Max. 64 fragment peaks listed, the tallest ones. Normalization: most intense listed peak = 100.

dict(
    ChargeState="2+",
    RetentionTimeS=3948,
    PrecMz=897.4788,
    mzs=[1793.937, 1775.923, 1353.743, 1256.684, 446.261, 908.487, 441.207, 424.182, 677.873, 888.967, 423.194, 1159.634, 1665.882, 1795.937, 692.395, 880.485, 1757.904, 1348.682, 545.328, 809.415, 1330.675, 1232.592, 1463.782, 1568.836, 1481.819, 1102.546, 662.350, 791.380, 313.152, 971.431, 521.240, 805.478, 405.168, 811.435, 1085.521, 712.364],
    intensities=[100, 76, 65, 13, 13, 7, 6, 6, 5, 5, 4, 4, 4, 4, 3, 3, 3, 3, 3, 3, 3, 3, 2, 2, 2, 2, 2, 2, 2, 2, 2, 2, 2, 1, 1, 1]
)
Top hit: QPSQPPPQEIFVPTTK 99%
Mass error: +4.0 ppm
Bonds covered: 10 of 15
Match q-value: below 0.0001
Taxon: Homo sapiens
Precursor neutral mass: 1792.943 Da
Stretches of unproven order: P7-E9, P13-K16
Peak assignments: 1793.937 -> prec | 1353.743 -> y(12) | 1256.684 -> y(11) | 446.261 -> y(4) | 441.207 -> b(4) | 424.182 -> b(4)-NH3 | 888.967 -> prec-NH3^2 | 423.194 -> b(4)-H2O | 1159.634 -> y(10) | 1665.882 -> y(15) | 692.395 -> y(6) | 1348.682 -> b(12) | 545.328 -> y(5) | 1330.675 -> b(12)-H2O | 1232.592 -> b(11)-NH3 | 1463.782 -> y(13)-H2O | 1568.836 -> y(14) | 1481.819 -> y(13) | 1102.546 -> b(10) | 662.350 -> internal-PPPQEI | 313.152 -> b(3) | 521.240 -> b(5)-NH3 | 805.478 -> y(7) | 1085.521 -> b(10)-NH3 | 712.364 -> internal-PPQEIF

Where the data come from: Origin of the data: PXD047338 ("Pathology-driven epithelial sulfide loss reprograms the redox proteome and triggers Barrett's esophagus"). Biological source: Homo sapiens. Experimental condition: material: esophageal biopsy. The protein sample was treated with trypsin for digestion. The instrument used was timsTOF Pro 2.